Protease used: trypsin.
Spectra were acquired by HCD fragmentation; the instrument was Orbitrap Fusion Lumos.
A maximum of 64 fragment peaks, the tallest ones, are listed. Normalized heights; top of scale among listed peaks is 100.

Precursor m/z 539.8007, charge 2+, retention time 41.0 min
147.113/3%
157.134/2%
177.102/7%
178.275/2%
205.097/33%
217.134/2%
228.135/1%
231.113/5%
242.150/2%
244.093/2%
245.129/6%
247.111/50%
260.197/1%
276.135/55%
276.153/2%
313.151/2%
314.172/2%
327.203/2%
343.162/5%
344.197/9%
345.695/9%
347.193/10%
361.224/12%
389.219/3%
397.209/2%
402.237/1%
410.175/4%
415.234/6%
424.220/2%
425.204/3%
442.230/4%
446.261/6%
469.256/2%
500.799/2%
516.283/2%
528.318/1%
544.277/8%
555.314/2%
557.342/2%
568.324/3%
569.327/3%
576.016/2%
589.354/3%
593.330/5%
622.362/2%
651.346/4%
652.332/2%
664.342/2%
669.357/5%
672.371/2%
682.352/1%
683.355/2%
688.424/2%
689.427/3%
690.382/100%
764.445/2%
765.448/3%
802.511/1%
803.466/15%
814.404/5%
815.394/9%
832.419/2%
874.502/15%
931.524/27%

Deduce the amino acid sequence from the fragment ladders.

The precursor is at m/z 539.8007, its charge is 2+, and its neutral mass is 1077.587 Da.

y ladder from the C-terminus, baseline water + proton = 19.018:
y1 147.113: +128.095 = K
y2 276.153: +129.040 = E
y3 347.193: +71.040 = A
y4 446.261: +99.068 = V
y5 593.330: +147.069 = F
y6 690.382: +97.052 = P
y7 803.466: +113.084 = L/I
y8 874.502: +71.036 = A
y9 931.524: +57.022 = G
From the last y ion up to MH+: 147.07 = F

Stepping through the b ions from the N-terminus, beginning from a proton (1.007):
b2 205.097: +204.090 = a gap that may be F + G (this step gives no order)
b3 276.135: +71.038 = A
b4 389.219: +113.084 = L/I

The matched peptide is FGALPFVAEK, calculated mass 1077.586 Da. The mass differences alone cannot distinguish L from I.

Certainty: firm, 99%
What each peak is:
- 147.113: y1+
- 177.102: a2+
- 205.097: b2+
- 217.134: internal-PF-CO
- 242.150: internal-GAL
- 245.129: internal-PF
- 276.135: b3+
- 276.153: y2+
- 344.197: internal-PFV
- 345.695: y6++
- 347.193: y3+
- 361.224: a4+
- 389.219: b4+
- 402.237: y7++
- 415.234: internal-PFVA
- 446.261: y4+
- 544.277: internal-PFVAE
- 593.330: y5+
- 672.371: y6-H2O+
- 690.382: y6+
- 803.466: y7+
- 874.502: y8+
- 931.524: y9+
Likely co-fragmented peptide: QDVVLNYPM [z=2] - b2+ 244.093, y2+ 247.111, b3+ 343.162, y3+ 410.175, b4+ 442.230, b5+ 555.314, b6+ 669.357, b7+ 832.419